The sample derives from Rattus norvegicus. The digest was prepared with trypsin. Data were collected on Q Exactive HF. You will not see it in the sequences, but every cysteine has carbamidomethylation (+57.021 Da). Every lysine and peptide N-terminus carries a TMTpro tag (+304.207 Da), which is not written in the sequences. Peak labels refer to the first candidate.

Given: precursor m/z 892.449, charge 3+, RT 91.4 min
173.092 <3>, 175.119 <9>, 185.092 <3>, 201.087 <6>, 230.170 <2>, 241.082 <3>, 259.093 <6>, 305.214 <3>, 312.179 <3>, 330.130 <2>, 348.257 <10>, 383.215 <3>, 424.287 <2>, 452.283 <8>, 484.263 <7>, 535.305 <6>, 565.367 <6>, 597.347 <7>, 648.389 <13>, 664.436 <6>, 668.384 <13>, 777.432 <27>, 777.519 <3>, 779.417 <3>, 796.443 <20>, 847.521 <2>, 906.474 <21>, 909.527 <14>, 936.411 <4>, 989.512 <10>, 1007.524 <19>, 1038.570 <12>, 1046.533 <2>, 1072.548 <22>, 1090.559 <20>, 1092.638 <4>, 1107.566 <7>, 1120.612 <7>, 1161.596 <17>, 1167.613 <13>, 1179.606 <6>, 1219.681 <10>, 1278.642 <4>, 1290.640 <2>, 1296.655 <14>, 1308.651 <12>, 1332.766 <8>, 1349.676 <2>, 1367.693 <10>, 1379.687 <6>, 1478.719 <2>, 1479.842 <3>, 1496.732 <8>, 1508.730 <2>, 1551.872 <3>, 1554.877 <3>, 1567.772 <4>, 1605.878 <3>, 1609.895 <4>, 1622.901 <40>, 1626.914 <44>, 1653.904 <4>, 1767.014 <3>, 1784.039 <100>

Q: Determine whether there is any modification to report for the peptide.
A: No reportable modification.

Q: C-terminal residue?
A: It is arginine (R).

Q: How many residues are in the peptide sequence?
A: The peptide is 21 residues long.

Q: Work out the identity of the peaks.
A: {"y1": 175.119, "y2": 312.179, "y3": 383.215, "y4": 484.263, "y5": 597.347, "y6": 668.384, "y7": 796.443, "y8": 909.527, "y9": 1038.570, "y10": 1167.613, "y11": 1296.655, "y12": 1367.693, "y13": 1496.732, "y14": 1567.772, "b2": 535.305, "b3": 648.389, "b4": 777.432, "b5": 906.474, "b6": 1007.524, "b8": 1179.606, "b9": 1308.651, "b10": 1379.687, "b11": 1508.730, "y7-NH3": 779.417, "y11-H2O": 1278.642, "y12-H2O": 1349.676, "y13-H2O": 1478.719, "b6-H2O": 989.512, "b7-H2O": 1090.559, "b8-H2O": 1161.596, "b9-H2O": 1290.640, "int TA": 173.092, "int AE": 201.087, "int EE-H2O": 241.082, "int EE": 259.093, "int EAE": 330.130, "intact tag": 305.214}

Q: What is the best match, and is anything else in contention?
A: TELEETTAEAEEEIQALTAHR
Posterior probability: 0.99

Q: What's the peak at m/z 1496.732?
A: Assignment for m/z 1496.732: y13, i.e. the last 13 residues (EAEEEIQALTAHR), charge 1+.